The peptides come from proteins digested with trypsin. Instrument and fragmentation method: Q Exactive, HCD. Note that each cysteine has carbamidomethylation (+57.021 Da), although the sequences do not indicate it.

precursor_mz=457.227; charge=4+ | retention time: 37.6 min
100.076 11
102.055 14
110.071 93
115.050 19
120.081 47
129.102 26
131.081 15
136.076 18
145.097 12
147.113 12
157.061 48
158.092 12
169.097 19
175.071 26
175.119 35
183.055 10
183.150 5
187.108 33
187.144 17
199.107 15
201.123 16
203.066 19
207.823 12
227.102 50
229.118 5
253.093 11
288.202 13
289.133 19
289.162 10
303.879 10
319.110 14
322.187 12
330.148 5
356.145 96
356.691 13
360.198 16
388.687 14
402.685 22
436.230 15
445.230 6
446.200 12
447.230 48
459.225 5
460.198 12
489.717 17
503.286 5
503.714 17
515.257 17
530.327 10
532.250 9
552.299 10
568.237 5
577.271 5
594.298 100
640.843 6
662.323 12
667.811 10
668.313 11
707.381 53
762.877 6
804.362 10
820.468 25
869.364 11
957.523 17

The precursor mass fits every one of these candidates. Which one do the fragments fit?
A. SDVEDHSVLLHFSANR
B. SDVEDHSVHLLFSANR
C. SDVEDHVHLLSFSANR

Option B, SDVEDHSVHLLFSANR.

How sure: near certain
Fragment annotation: 102.055 Imm-E, 110.071 Imm-H, 120.081 Imm-F, 158.092 y1-NH3, 169.097 int. SV-H2O, 175.071 a2, 175.119 y1, 187.108 int. SV, 201.123 int. VE-CO, 203.066 b2, 229.118 int. VE, 253.093 int. DH, 289.162 y2, 360.198 y3, 447.230 y4, 503.714 b9++, 577.271 y5-NH3, 594.298 y5, 640.843 y11++, 707.381 y6, 762.877 y13++, 820.468 y7, 869.364 b8, 957.523 y8